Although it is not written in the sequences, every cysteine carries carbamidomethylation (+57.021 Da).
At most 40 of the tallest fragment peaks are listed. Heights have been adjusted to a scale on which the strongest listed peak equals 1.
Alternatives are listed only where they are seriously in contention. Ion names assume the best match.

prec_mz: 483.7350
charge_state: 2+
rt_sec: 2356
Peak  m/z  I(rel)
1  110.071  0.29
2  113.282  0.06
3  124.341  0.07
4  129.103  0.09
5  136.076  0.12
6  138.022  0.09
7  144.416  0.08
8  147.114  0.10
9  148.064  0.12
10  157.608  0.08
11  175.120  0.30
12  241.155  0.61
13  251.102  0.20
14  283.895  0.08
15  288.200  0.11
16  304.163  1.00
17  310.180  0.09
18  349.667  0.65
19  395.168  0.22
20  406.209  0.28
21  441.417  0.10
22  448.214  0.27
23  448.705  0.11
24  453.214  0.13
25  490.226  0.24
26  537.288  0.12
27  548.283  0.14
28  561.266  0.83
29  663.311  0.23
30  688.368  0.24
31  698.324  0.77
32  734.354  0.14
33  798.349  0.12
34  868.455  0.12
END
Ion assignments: {"175.120": "y1", "304.163": "y2", "490.226": "y4", "561.266": "y5", "698.324": "y6", "349.667": "y6^2+", "406.209": "b3", "548.283": "b5", "663.311": "b6", "241.155": "a2", "395.168": "HAAD internal", "110.071": "immonium H"}
Peptide: (+26.02)-ELHAADER (0.85)
Mods: an acetaldehyde adduct on the N-terminus
Precursor mass error: -1.3 ppm
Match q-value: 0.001
Taxon: Caenorhabditis elegans

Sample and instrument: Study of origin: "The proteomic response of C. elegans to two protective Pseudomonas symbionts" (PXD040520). Sample source (organism): Caenorhabditis elegans. The study asks how two protective Pseudomonas isolates from the natural C. elegans microbiota change the host proteome. Wild-type worms were raised on peptone-free medium plates with lawns of P. lurida MYb11, P. fluorescens MYb115 or the control E. coli OP50, and were harvested as young adults, with four biological replicates per diet. Recorded for this sample: material: whole body; genotype: wild type; treatment: Escherichia coli OP50 (control); time: 12 h post L4 (young adult); medium: peptone-free medium plates. Digestion of the proteins employed trypsin. The spectra come from Orbitrap Fusion Lumos, and fragmentation was by HCD.